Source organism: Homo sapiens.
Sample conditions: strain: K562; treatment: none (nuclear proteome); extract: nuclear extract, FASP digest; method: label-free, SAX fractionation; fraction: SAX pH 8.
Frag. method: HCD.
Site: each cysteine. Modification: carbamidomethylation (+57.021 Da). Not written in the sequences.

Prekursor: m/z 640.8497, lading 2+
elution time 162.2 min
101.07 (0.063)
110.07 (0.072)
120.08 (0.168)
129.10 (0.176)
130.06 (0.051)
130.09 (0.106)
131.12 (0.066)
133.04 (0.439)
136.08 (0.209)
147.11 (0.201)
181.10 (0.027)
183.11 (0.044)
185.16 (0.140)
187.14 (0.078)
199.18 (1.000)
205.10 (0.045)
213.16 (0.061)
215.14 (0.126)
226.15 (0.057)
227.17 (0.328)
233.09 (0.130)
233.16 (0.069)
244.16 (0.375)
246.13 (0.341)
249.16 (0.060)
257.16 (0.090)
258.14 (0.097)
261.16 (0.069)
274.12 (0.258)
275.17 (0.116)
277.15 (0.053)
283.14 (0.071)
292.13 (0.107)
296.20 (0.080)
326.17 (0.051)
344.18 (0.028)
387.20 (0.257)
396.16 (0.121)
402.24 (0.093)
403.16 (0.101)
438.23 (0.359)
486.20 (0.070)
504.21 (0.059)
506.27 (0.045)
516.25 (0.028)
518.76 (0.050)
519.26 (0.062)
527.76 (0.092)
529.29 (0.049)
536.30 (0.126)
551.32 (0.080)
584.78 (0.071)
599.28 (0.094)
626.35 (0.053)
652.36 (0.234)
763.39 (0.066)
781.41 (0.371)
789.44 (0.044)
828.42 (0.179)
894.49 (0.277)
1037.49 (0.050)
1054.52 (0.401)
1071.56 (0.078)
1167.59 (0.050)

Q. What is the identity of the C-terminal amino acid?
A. Lysine, written K.

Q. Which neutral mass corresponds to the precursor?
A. 1279.685 Da, calculated as (m/z − 1.00728) × 2.

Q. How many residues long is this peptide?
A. 10 residues long.

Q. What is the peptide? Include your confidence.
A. LLCLETIYQK
Assignment confidence: 0.99

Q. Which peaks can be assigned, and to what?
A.
  101.07 imm. Q
  129.10 y1-H2O+
  130.09 y1-NH3+
  133.04 imm. C(cam)
  136.08 imm. Y
  147.11 y1+
  187.14 internal TI-CO
  199.18 a2+
  215.14 internal TI
  227.17 b2+
  246.13 internal LC-CO
  249.16 internal IY-CO
  257.16 y2-H2O+
  258.14 y2-NH3+
  274.12 internal LC
  275.17 y2+
  277.15 internal IY
  292.13 internal YQ
  326.17 internal LET-H2O
  344.18 internal LET
  387.20 b3+
  438.23 y3+
  504.21 internal CLET
  516.25 internal LCLE
  518.76 y8-H2O++
  519.26 y8-H2O++ 13C
  527.76 y8++
  551.32 y4+
  652.36 y5+
  781.41 y6+
  894.49 y7+
  1037.49 y8-NH3+
  1054.52 y8+

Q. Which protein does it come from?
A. Haloacid dehalogenase-like hydrolase domain-containing 5 (HDHD5, Q9BXW7), residues 256 to 265.